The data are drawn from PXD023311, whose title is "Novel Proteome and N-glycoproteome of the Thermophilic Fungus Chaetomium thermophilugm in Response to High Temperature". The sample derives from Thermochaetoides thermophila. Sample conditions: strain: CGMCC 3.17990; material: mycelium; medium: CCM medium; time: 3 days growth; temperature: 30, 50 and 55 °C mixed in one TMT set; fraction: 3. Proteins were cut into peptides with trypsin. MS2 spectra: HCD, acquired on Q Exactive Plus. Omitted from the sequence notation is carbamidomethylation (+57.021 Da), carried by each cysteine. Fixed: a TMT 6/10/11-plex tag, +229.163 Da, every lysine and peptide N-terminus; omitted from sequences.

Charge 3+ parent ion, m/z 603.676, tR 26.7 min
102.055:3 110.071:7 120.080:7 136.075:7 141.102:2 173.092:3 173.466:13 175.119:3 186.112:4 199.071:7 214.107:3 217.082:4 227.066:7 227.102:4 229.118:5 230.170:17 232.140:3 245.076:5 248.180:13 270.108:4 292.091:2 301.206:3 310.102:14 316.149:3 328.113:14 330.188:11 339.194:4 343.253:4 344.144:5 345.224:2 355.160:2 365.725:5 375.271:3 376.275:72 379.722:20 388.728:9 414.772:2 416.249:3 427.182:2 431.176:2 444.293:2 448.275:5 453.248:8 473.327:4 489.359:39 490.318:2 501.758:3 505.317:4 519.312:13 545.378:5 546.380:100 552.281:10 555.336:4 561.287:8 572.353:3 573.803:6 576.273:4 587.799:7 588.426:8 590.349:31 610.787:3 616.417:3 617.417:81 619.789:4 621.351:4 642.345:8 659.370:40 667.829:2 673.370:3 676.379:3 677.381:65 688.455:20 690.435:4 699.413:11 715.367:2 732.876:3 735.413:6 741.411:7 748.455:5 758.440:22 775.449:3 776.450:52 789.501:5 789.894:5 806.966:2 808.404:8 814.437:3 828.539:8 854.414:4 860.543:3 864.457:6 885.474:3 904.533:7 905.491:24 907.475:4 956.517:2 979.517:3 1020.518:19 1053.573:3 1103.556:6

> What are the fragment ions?
376.275 y1, 489.359 y2, 546.380 y3, 617.417 y4, 688.455 y5, 789.501 y6, 904.533 y7, 301.206 b1, 448.275 b2, 519.312 b3, 590.349 b4, 677.381 b5, 776.450 b6, 905.491 b7, 1020.518 b8, 659.370 b5-H2O, 758.440 b6-H2O, 1103.556 b9-H2O, 748.455 a6, 173.092 internal-TA, 199.071 internal-DT-H2O, 217.082 internal-DT, 227.066 internal-ED-H2O, 229.118 internal-VE, 245.076 internal-ED, 316.149 internal-SVE, 344.144 internal-VED, 431.176 internal-SVED, 102.055 imm. E, 120.080 imm. F, 230.170 tag ion

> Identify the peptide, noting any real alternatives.
AFAASVEDTAAGLK 99%

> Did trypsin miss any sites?
No missed sites.